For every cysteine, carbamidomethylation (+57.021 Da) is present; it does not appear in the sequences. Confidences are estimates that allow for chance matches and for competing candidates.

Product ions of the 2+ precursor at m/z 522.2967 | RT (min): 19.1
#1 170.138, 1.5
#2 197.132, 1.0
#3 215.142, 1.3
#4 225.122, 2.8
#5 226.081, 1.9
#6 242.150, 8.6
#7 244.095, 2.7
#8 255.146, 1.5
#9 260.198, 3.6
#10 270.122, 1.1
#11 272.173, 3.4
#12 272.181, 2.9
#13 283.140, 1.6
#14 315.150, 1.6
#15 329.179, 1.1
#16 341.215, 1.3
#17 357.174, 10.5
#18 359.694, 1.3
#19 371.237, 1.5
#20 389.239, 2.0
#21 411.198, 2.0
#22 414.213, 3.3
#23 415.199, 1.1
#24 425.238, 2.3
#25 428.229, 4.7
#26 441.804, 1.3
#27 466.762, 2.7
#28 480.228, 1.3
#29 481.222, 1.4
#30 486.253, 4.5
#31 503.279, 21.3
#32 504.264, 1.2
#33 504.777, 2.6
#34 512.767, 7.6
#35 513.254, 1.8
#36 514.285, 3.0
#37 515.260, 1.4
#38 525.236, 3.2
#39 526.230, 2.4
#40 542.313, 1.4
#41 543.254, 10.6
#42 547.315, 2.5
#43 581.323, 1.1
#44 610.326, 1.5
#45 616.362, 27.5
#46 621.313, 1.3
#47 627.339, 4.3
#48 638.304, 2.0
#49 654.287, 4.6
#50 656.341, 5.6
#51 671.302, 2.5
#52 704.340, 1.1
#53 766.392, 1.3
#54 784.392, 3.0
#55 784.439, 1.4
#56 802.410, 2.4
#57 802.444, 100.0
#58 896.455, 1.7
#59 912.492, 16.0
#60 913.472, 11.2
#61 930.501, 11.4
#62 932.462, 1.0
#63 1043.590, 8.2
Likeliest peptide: LQWLNEIK
How sure: high
Modifications: none | Chemical formula: C49H78N12O13 | Monoisotopic mass: 1042.5811 Da | Precursor mass error: -2.2 ppm | Cleavages seen: 6 of 7 | From protein: Uncharacterized protein (Amuc_1054, B2UQZ5) | Protein positions: 120-127 | Precursor neutral mass: 1042.579 Da
What each peak is:
#1 170.138, 1.5 n/a
#2 197.132, 1.0 n/a
#3 215.142, 1.3 n/a
#4 225.122, 2.8 b2-NH3
#5 226.081, 1.9 n/a
#6 242.150, 8.6 b2
#7 244.095, 2.7 n/a
#8 255.146, 1.5 n/a
#9 260.198, 3.6 y2
#10 270.122, 1.1 n/a
#11 272.173, 3.4 n/a
#12 272.181, 2.9 n/a
#13 283.140, 1.6 n/a
#14 315.150, 1.6 n/a
#15 329.179, 1.1 n/a
#16 341.215, 1.3 n/a
#17 357.174, 10.5 int. LNE
#18 359.694, 1.3 n/a
#19 371.237, 1.5 n/a
#20 389.239, 2.0 y3
#21 411.198, 2.0 b3-NH3
#22 414.213, 3.3 int. WLN
#23 415.199, 1.1 n/a
#24 425.238, 2.3 n/a
#25 428.229, 4.7 b3
#26 441.804, 1.3 n/a
#27 466.762, 2.7 n/a
#28 480.228, 1.3 n/a
#29 481.222, 1.4 n/a
#30 486.253, 4.5 y4-NH3
#31 503.279, 21.3 y4
#32 504.264, 1.2 n/a
#33 504.777, 2.6 n/a
#34 512.767, 7.6 n/a
#35 513.254, 1.8 n/a
#36 514.285, 3.0 n/a
#37 515.260, 1.4 n/a
#38 525.236, 3.2 n/a
#39 526.230, 2.4 n/a
#40 542.313, 1.4 n/a
#41 543.254, 10.6 int. WLNE
#42 547.315, 2.5 n/a
#43 581.323, 1.1 n/a
#44 610.326, 1.5 n/a
#45 616.362, 27.5 y5
#46 621.313, 1.3 n/a
#47 627.339, 4.3 n/a
#48 638.304, 2.0 n/a
#49 654.287, 4.6 n/a
#50 656.341, 5.6 n/a
#51 671.302, 2.5 n/a
#52 704.340, 1.1 n/a
#53 766.392, 1.3 b6-H2O
#54 784.392, 3.0 b6
#55 784.439, 1.4 y6-H2O
#56 802.410, 2.4 n/a
#57 802.444, 100.0 y6
#58 896.455, 1.7 n/a
#59 912.492, 16.0 y7-H2O
#60 913.472, 11.2 y7-NH3
#61 930.501, 11.4 y7
#62 932.462, 1.0 n/a
#63 1043.590, 8.2 p

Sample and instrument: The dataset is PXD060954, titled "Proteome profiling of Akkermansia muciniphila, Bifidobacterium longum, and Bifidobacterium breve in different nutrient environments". Sample from Akkermansia muciniphila ATCC BAA-835. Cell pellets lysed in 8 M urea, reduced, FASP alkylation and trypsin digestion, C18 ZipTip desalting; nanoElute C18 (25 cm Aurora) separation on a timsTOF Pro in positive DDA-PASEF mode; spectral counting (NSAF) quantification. Protein digestion was performed with trypsin. Note that the instrument was timsTOF Pro.